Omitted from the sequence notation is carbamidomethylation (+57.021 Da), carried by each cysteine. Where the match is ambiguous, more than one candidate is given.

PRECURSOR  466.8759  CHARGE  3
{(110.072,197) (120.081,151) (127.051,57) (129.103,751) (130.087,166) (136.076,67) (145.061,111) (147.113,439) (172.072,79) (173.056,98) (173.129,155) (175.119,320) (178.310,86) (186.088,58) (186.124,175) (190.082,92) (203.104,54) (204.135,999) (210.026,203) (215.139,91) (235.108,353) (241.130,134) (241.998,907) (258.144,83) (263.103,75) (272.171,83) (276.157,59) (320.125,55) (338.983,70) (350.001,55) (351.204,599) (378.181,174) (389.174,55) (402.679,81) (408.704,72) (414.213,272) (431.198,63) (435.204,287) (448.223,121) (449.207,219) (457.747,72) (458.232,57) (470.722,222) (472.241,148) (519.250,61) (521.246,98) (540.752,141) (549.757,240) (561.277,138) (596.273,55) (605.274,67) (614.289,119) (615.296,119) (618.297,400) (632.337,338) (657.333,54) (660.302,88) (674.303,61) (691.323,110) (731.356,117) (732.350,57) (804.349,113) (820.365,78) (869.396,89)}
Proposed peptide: DGQGTAGGHGSGGGQR - 0.99
Modified residues: none
Molecular formula: C52H83N23O23
Calculated monoisotopic mass: 1397.6032 Da
Backbone bonds with an ion: 9 of 15
Protein: Insulin receptor substrate 4 (IRS4, O14654)
Position in protein: 548-563
Measured neutral mass: 1397.606 Da
Fragment annotation: [(110.072, "imm H"), (145.061, "a2"), (172.072, "internal-GGG"), (173.056, "b2"), (175.119, "y1"), (186.088, "internal-AGG"), (378.181, "y8++"), (435.204, "y10++"), (470.722, "y11++"), (521.246, "y12++"), (540.752, "y13-H2O++"), (549.757, "y13++"), (561.277, "y6"), (605.274, "y14-NH3++"), (618.297, "y7"), (869.396, "y10")]

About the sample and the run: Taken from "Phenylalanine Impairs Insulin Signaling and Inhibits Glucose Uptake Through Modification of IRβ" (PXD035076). The sample derives from Homo sapiens. Experimental condition: strain: HepG2; material: cells; genotype: ectopic expression of FLAG-tagged insulin receptor; extract: anti-FLAG immunoprecipitation of insulin receptor, on-bead trypsin digest. The proteins underwent trypsin digestion. MS instrument: Orbitrap Fusion Lumos | fragmentation: HCD.